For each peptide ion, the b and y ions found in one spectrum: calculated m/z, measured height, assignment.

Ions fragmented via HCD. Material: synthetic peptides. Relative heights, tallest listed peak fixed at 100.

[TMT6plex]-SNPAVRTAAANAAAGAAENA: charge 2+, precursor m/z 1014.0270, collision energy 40
Mz 204.098 h 22 id y2
Mz 317.202 h 26 id b1
Mz 431.245 h 42 id b2
Mz 528.298 h 7 id b3
Mz 584.835 h 8 id b10 2+
Mz 599.335 h 27 id b4
Mz 641.857 h 76 id b11 2+
Mz 677.375 h 58 id b12 2+
Mz 698.403 h 28 id b5
Mz 712.894 h 89 id b13 2+
Mz 748.413 h 57 id b14 2+
Mz 776.923 h 100 id b15 2+
Mz 812.442 h 35 id b16 2+
Mz 847.960 h 8 id b17 2+
Mz 912.482 h 7 id b18 2+
Mz 1097.626 h 6 id b9
Mz 1282.707 h 9 id b11
Mz 1353.744 h 5 id b12
Mz 1424.781 h 8 id b13
Mz 1596.809 h 7 id y18

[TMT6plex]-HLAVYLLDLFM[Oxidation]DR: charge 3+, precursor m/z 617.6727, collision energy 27
Mz 175.119 h 4 id y1
Mz 240.660 h 2 id b2 2+
Mz 276.179 h 16 id b3 2+
Mz 290.146 h 4 id y2
Mz 325.713 h 40 id b4 2+
Mz 349.171 h 4 id y5 2+
Mz 367.229 h 3 id b1
Mz 407.245 h 100 id b5 2+
Mz 437.181 h 12 id y3
Mz 463.226 h 7 id y7 2+
Mz 463.787 h 45 id b6 2+
Mz 480.313 h 5 id b2
Mz 519.768 h 3 id y8 2+
Mz 520.329 h 5 id b7 2+
Mz 551.350 h 21 id b3
Mz 577.842 h 51 id b8 2+
Mz 584.250 h 38 id y4
Mz 601.300 h 2 id y9 2+
Mz 634.384 h 2 id b9 2+
Mz 650.419 h 52 id b4
Mz 697.334 h 24 id y5
Mz 812.361 h 69 id y6
Mz 813.482 h 38 id b5
Mz 925.445 h 43 id y7
Mz 926.566 h 11 id b6
Mz 1038.529 h 11 id y8
Mz 1154.677 h 4 id b8
Mz 1201.592 h 4 id y9

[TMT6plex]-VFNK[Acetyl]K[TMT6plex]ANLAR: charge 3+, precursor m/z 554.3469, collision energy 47
Mz 175.119 h 100 id y1
Mz 246.156 h 12 id y2
Mz 329.239 h 53 id b1
Mz 359.240 h 10 id y3
Mz 380.731 h 10 id b4 2+
Mz 473.283 h 11 id y4
Mz 476.307 h 19 id b2
Mz 536.345 h 3 id y7 2+
Mz 544.320 h 19 id y5
Mz 559.360 h 28 id b5 2+
Mz 590.350 h 18 id b3
Mz 593.367 h 4 id y8 2+
Mz 594.879 h 6 id b6 2+
Mz 651.900 h 20 id b7 2+
Mz 666.901 h 10 id y9 2+
Mz 760.456 h 12 id b4
Mz 901.578 h 3 id y6
Mz 1185.727 h 2 id y8
Mz 1332.795 h 5 id y9

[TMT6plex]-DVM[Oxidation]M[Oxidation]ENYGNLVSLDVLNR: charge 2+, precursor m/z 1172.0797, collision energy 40
Mz 175.119 h 32 id y1
Mz 289.162 h 8 id y2
Mz 345.197 h 100 id b1
Mz 402.246 h 10 id y3
Mz 444.266 h 35 id b2
Mz 501.314 h 85 id y4
Mz 591.301 h 8 id b3
Mz 616.341 h 11 id y5
Mz 729.425 h 4 id y6
Mz 816.457 h 13 id y7
Mz 915.526 h 7 id y8
Mz 1028.610 h 4 id y9
Mz 1142.653 h 3 id y10
Mz 1199.674 h 7 id y11
Mz 1362.738 h 3 id y12
Mz 1476.781 h 5 id y13